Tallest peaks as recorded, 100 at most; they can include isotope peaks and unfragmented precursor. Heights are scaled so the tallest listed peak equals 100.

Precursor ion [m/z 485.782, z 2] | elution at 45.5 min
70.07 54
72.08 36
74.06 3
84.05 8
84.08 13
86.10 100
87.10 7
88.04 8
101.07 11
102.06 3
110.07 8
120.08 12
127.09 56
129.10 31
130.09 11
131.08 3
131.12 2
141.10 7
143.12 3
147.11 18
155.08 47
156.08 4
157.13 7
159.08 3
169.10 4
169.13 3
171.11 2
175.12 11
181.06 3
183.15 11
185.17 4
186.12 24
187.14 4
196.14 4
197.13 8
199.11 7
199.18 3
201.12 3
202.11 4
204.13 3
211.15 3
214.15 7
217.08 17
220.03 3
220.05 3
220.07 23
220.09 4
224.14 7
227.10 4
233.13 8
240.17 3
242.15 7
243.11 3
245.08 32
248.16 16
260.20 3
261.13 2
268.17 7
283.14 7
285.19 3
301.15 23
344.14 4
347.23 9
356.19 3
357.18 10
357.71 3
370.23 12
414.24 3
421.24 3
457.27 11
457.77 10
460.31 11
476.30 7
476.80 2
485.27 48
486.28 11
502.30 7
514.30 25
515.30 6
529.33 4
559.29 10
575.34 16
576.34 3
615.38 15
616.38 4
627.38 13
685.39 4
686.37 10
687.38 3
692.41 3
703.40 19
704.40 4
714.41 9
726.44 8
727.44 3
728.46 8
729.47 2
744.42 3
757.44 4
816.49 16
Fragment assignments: 70.07 imm(P) | 72.08 imm(V) | 74.06 imm(T) | 84.05 imm(Q-NH3) | 84.08 imm(K-NH3) | 86.10 imm(L/I) | 87.10 imm(L/I) iso1 | 88.04 imm(D) | 101.07 imm(Q) | 127.09 a2 | 129.10 y1-H2O | 130.09 y1-NH3 | 147.11 y1 | 155.08 b2 | 183.15 internal PL-CO | 201.12 internal VT | 211.15 internal PL | 214.15 internal LQ-CO | 240.17 a3 | 242.15 internal LQ | 248.16 y2 | 268.17 b3 | 347.23 y3 | 357.18 internal LQD | 457.27 y8^2 | 457.77 y8^2 iso1 | 460.31 y4 | 575.34 y5 | 576.34 y5 iso1 | 685.39 y6-H2O | 686.37 y6-NH3 | 687.38 y6-NH3 iso1 | 703.40 y6 | 704.40 y6 iso1 | 816.49 y7
Candidates:
  GPLQDIVTK, probability 0.99
PTMs: none
Formula: C43H75N11O14
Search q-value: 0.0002
Measured neutral mass: 969.549 Da
Order not fixed by the main ion series: none

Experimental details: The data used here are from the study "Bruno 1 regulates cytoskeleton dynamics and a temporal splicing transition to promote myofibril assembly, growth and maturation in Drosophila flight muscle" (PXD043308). Origin (species): Drosophila melanogaster. Recorded for this sample: material: flight muscle. Digestion of the proteins employed trypsin. Tandem mass spectra were obtained on Q Exactive HF by means of HCD fragmentation.